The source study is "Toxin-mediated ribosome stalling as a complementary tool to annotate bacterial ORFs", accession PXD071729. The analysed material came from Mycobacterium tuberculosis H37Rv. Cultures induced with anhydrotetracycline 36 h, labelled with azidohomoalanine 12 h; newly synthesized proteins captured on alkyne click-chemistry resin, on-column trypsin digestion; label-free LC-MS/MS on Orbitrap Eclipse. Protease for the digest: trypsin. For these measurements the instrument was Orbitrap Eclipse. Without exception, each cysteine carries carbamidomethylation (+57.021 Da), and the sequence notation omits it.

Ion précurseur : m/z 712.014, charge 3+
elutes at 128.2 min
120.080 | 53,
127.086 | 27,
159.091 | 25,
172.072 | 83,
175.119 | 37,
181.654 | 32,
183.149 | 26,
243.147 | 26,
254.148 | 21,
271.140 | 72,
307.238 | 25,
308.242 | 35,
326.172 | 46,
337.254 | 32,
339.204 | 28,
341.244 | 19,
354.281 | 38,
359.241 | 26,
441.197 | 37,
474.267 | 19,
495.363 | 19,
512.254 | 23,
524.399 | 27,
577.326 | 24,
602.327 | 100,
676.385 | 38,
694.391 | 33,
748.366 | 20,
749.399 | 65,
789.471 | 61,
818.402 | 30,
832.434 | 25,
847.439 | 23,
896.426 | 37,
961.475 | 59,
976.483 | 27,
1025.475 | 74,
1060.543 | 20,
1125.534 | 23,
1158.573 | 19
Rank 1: GNVIDPLDWVEM[+15.9949]FGADALR
How sure: confident, 99%
Modified residues: oxidation on M12 | Molecular formula: C95H144N24O30S | Matched intensity: 59% | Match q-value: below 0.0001 | Protein: Valine--tRNA ligase (valS, P9WFS9) | Species: Mycobacterium tuberculosis
What each peak is: y1 +R = 175.119 | y3 +AL = 359.241 | y4 +D = 474.267 | y6 +GA = 602.327 | y7 +F = 749.399 | y8 +M[+15.9949] = 896.426 | y9 +E = 1025.475 | y14^2 = 818.402 | b2 +GN = 172.072 | b3 +V = 271.140 | y8-CH4SO = 832.434 | y9-CH4SO = 961.475 | y10-CH4SO = 1060.543 | a3 = 243.147 | internal IDP = 326.172 | internal DPLD = 441.197 | internal PLDW = 512.254 | immonium F = 120.080 | immonium W = 159.091